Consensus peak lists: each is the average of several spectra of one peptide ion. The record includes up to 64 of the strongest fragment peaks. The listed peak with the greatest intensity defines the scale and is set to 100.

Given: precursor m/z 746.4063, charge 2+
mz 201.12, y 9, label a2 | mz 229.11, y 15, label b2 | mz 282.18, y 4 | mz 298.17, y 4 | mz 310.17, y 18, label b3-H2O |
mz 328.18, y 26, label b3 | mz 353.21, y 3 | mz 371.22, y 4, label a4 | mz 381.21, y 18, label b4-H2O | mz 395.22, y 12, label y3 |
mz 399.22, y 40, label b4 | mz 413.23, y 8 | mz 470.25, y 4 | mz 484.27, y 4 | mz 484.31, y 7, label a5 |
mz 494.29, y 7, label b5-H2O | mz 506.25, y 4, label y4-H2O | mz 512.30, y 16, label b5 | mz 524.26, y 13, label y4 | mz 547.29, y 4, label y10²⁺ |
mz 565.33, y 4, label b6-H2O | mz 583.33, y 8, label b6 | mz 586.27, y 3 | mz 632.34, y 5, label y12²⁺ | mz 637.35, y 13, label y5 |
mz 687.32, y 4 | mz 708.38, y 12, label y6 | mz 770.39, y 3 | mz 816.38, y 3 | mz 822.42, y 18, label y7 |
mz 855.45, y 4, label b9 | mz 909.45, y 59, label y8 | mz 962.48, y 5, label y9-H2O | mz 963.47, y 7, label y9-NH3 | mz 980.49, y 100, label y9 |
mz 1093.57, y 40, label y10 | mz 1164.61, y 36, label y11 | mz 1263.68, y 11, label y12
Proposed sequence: EVVAIASNALETFK
Reliability: near certain
Other contenders: -
PTMs: none
Elemental formula: C67H110N16O22
Theoretical neutral mass: 1490.7981 Da
Share of listed intensity explained: 93%
Cleavages seen: 10 of 13
Order taken from the database: E1-V2, T12-K14

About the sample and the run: The analysed material came from Zea mays. Ion dissociation was performed by CID.